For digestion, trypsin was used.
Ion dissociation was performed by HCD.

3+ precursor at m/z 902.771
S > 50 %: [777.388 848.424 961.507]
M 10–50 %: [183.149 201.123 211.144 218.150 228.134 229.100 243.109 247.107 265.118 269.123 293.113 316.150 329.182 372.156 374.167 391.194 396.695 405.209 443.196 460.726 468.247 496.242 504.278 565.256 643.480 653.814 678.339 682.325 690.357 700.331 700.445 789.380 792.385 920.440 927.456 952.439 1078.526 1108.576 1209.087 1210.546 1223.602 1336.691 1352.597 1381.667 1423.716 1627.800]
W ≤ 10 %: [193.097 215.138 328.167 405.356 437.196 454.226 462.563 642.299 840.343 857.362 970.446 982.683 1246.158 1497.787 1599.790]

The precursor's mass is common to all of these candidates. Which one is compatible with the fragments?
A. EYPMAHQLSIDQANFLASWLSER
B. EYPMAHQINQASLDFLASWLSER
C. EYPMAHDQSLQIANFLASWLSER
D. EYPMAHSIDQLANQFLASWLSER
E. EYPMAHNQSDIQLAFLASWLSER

B, namely EYPMAHQINQASLDFLASWLSER. Matched b and y ion counts: 10 for A, 14 for B, 8 for C, 8 for D and 8 for E.

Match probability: 99%
Ions assigned: 848.424 -> y7, 777.388 -> y6, 961.507 -> y8, 265.118 -> a2, 1223.602 -> y10, 1108.576 -> y9, 504.278 -> y4, 1423.716 -> y12, 690.357 -> y5, 391.194 -> y3, 1352.597 -> b12-H2O, 201.123 -> internal SL, 678.339 -> internal PMAHQI, 229.100 -> internal PM, 565.256 -> internal PMAHQ, 952.439 -> b8-H2O, 1336.691 -> y11, 293.113 -> b2, 372.156 -> b3-H2O, 316.150 -> internal SLD, 228.134 -> internal IN, 243.109 -> internal NQ, 374.167 -> y3-NH3, 857.362 -> b7, 970.446 -> b8, 840.343 -> b7-NH3, 642.299 -> b11^2+, 437.196 -> internal PMAH